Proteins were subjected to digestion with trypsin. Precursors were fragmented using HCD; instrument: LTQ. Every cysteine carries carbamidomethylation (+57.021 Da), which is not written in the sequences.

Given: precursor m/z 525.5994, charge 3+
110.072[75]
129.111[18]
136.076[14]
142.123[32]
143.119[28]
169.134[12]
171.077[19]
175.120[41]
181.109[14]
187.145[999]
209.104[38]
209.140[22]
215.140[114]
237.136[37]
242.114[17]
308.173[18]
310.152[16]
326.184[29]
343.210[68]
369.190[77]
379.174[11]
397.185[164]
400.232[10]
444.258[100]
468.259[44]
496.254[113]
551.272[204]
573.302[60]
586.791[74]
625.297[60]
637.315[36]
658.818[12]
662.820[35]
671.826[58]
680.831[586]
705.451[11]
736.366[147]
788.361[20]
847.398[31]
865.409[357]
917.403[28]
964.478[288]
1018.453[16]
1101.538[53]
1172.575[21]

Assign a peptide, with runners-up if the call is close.
TISTAHVEYETPAR
How sure: 0.99
Alternative assignments: none

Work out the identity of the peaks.
175.120 y1 | 343.210 y3 | 444.258 y4 | 573.302 y5 | 736.366 y6 | 865.409 y7 | 964.478 y8 | 1101.538 y9 | 551.272 y9++ | 1172.575 y10 | 586.791 y10++ | 637.315 y11++ | 680.831 y12++ | 215.140 b2 | 326.184 y3-NH3 | 847.398 y7-H2O | 671.826 y12-H2O++ | 187.145 a2 | 181.109 internal AH-CO | 209.104 internal AH | 209.140 internal HV-CO | 237.136 internal HV | 308.173 internal AHV | 310.152 internal TAH | 397.185 internal STAH | 110.072 imm(H) | 136.076 imm(Y)